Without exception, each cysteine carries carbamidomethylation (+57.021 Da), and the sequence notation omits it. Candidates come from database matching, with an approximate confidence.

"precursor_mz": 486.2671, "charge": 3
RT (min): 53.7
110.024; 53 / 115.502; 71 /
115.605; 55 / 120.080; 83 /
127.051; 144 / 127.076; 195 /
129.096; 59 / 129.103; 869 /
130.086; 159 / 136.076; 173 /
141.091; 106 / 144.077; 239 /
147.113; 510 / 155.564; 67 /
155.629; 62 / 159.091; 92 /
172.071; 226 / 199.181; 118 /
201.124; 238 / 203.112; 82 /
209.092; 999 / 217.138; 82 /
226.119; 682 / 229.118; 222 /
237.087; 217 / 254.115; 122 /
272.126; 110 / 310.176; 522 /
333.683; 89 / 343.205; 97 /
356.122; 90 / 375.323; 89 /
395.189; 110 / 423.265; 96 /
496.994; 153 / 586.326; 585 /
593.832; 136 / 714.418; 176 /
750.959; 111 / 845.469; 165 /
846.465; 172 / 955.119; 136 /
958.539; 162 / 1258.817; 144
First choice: NGVDLLMKYIYK
Est. probability: 99%
Alternative assignments: none found
Mods: none; Chemical formula: C68H109N15O18S; Precursor mass error: -0.1 ppm; Bond coverage: 9 of 11; Measured neutral mass: 1455.779 Da; Order not shown by the fragments: N1-G2, D4-L5
Ion assignments:
110.024; 53 <unassigned> / 115.502; 71 <unassigned> /
115.605; 55 <unassigned> / 120.080; 83 <unassigned> /
127.051; 144 <unassigned> / 127.076; 195 <unassigned> /
129.096; 59 <unassigned> / 129.103; 869 <y_1-H2O> /
130.086; 159 <y_1-NH3> / 136.076; 173 <Imm-Y> /
141.091; 106 <unassigned> / 144.077; 239 <a_2> /
147.113; 510 <y_1> / 155.564; 67 <unassigned> /
155.629; 62 <unassigned> / 159.091; 92 <unassigned> /
172.071; 226 <b_2> / 199.181; 118 <unassigned> /
201.124; 238 <unassigned> / 203.112; 82 <unassigned> /
209.092; 999 <unassigned> / 217.138; 82 <unassigned> /
226.119; 682 <unassigned> / 229.118; 222 <unassigned> /
237.087; 217 <unassigned> / 254.115; 122 <b_3-NH3> /
272.126; 110 <GVD internal> / 310.176; 522 <y_2> /
333.683; 89 <unassigned> / 343.205; 97 <unassigned> /
356.122; 90 <unassigned> / 375.323; 89 <unassigned> /
395.189; 110 <unassigned> / 423.265; 96 <y_3> /
496.994; 153 <unassigned> / 586.326; 585 <y_4> /
593.832; 136 <y_9^2> / 714.418; 176 <y_5> /
750.959; 111 <unassigned> / 845.469; 165 <y_6> /
846.465; 172 <y_6+i> / 955.119; 136 <unassigned> /
958.539; 162 <y_7> / 1258.817; 144 <unassigned>

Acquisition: Source species: Homo sapiens. The digest was prepared with trypsin. Frag. method: HCD.